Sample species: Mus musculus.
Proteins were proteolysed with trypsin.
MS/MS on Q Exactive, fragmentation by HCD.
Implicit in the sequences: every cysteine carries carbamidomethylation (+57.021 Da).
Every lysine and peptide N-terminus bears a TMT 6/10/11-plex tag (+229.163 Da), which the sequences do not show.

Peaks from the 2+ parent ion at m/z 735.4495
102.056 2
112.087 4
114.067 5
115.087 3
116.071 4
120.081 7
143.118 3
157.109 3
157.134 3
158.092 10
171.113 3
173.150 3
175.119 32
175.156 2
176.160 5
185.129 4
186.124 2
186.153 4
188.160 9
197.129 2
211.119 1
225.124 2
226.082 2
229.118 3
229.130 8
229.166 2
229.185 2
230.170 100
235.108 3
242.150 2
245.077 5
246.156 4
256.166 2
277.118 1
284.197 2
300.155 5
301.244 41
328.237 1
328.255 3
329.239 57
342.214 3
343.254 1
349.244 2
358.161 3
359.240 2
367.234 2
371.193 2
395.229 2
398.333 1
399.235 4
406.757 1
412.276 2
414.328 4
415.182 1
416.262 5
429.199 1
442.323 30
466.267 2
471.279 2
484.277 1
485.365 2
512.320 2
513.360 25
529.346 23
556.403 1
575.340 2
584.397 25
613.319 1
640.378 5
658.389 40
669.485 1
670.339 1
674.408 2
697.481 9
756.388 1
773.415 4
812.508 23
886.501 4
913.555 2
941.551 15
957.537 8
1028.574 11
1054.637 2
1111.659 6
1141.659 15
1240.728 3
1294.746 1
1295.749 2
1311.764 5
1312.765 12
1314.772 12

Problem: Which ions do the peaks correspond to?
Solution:
y1+ +R 175.119
y2+ +A 246.156
y3+ +L 359.240
y4+ +G 416.262
y5+ +L 529.346
y6+ +E 658.389
y7+ +D 773.415
y8+ +L 886.501
y9+ +A 957.537
y10+ +A 1028.574
y11+ +L 1141.659
b1+ +V 329.239
b2+ +L 442.323
b3+ +A 513.360
b4+ +A 584.397
b5+ +L 697.481
b6+ +D 812.508
b7+ +E 941.551
b8+ +L 1054.637
b9+ +G 1111.659
y1-H2O+ 157.109
y1-NH3+ 158.092
y2-NH3+ 229.130
y3-NH3+ 342.214
y4-NH3+ 399.235
y5-NH3+ 512.320
y6-H2O+ 640.378
y7-NH3+ 756.388
a1+ 301.244
a2+ 414.328
a3+ 485.365
a4+ 556.403
a5+ 669.485
a7+ 913.555
internal LG-CO 143.118
internal LA-CO 157.134
internal LG 171.113
internal LA 185.129
internal LD 229.118
internal GLA 242.150
internal DE 245.077
internal LAA 256.166
internal LGL 284.197
internal ALD 300.155
internal LDE 358.161
internal AALD 371.193
internal DELG 415.182
internal ALDE 429.199
imm E 102.056
imm R-NH3 112.087
cleaved tag 230.170

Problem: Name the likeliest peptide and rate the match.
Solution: VLAALDELGLAR, firm, 99%

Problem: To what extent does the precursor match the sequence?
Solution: With a calculated m/z of 735.4481, the error comes to +1.9 ppm.

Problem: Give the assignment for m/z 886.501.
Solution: What appears at m/z 886.501 is y8+, namely the last 8 residues (LDELGLAR), charge 1+.